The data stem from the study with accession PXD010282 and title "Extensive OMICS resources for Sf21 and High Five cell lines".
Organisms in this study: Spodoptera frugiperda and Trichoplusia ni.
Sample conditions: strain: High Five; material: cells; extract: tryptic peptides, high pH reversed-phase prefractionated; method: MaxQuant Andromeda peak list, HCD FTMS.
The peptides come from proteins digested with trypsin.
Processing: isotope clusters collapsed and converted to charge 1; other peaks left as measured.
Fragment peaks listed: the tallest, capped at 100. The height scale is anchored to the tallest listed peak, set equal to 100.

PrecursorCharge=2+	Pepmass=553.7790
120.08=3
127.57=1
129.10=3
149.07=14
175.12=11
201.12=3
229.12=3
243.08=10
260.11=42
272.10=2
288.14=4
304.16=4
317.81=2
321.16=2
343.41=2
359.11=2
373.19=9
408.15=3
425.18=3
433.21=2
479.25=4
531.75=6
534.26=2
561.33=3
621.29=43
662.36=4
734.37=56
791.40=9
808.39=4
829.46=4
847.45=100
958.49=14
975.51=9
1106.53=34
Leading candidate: MQLLSTEER - 99%
PTMs: none
Monoisotopic mass: 1105.5438 Da
Mass error: -0.3 ppm
Species: Trichoplusia ni
Measured neutral mass: 1105.543 Da
Residues the ladder does not order: none
Ions assigned: y1 (175.12); y2 (304.16); y3 (433.21); y4 (534.26); y5 (621.29); y6 (734.37); y7 (847.45); y8 (975.51); b2 (260.11); b3 (373.19); y8-NH3 (958.49); y8-H2O++ (479.25); b2-NH3 (243.08); int(LS) (201.12)